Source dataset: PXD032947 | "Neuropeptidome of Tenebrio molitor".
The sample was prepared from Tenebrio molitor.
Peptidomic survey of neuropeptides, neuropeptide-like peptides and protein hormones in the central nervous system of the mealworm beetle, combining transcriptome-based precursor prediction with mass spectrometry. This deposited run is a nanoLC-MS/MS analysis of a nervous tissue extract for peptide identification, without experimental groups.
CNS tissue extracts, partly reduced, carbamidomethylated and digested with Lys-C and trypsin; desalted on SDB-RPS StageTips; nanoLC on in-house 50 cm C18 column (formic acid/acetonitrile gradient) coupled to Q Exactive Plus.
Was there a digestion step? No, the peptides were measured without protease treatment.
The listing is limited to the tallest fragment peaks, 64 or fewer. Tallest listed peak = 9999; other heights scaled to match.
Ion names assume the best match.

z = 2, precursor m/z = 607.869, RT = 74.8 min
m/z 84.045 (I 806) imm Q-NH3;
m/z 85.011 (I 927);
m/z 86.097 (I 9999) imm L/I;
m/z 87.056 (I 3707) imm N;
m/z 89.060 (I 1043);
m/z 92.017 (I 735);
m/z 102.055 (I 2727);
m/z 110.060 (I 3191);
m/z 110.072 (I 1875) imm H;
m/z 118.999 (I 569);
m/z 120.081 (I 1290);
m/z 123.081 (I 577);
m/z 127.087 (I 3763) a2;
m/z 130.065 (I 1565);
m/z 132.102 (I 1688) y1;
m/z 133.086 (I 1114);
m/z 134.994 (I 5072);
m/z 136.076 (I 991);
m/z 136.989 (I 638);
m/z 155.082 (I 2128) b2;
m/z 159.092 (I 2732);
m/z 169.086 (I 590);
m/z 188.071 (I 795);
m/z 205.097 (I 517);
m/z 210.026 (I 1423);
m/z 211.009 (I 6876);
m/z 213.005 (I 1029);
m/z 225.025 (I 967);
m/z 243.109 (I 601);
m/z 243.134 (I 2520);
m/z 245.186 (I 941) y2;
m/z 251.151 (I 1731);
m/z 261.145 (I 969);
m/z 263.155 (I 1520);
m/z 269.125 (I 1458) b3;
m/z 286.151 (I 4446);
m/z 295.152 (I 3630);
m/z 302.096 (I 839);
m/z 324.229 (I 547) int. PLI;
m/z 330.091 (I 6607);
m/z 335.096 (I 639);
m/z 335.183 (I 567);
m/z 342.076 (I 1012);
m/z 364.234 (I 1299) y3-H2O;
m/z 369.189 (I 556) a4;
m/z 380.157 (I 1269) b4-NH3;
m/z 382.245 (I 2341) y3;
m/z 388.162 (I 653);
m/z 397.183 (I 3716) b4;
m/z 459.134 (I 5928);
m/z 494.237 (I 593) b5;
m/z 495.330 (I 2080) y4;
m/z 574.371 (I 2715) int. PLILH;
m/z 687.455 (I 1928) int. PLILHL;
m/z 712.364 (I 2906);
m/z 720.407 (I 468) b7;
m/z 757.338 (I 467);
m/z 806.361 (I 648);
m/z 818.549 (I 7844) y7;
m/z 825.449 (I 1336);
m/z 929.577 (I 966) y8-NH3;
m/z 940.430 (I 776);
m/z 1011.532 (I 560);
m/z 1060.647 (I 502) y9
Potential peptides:
* GPNQPLILHLL 0.99
Modified residues: none; Formula: C57H95N15O14; Intensity explained: 42%; Measured neutral mass: 1213.723 Da